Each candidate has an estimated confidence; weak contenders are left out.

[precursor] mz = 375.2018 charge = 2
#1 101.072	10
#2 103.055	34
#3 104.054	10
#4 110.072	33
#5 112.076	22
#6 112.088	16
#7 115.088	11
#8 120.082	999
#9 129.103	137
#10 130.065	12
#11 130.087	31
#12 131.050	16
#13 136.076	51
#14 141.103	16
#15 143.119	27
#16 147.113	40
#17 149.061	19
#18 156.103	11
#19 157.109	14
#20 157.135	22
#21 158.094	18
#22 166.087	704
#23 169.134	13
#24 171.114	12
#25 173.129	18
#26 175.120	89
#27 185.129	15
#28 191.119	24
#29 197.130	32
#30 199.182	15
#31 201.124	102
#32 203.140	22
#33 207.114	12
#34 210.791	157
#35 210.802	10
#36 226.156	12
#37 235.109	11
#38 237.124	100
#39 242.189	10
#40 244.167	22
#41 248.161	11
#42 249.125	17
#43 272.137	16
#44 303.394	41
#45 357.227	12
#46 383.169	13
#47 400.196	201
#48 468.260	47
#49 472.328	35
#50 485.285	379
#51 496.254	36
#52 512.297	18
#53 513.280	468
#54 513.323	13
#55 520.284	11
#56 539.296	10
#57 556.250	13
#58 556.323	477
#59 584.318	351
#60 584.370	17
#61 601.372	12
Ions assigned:
* 166.087 = y1 +F
* 237.124 = y2 +A
* 272.137 = b2 +RD
* 400.196 = b4 +AG
* 513.280 = b5 +L
* 584.318 = b6 +A
* 383.169 = b4-NH3
* 496.254 = b5-NH3
* 485.285 = a5
* 556.323 = a6
* 143.119 = internal-GL-CO
* 157.135 = internal-LA-CO
* 171.114 = internal-GL
* 185.129 = internal-LA
* 112.088 = imm(R-NH3)
* 120.082 = imm(F)
Candidates, best first:
1. RDAGLAF (0.85)
Modifications: none | Molecular formula: C33H52N10O10 | Share of listed intensity explained: 75% | Bonds covered: 4 of 6 | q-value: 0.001 | Protein's organism: Drosophila melanogaster | Measured neutral mass: 748.389 Da | Specificity: one end was not made by the enzyme

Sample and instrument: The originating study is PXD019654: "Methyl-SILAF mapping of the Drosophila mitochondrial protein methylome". The sample comes from Drosophila melanogaster. The enzyme used for digestion was trypsin. Method used for fragmentation: HCD.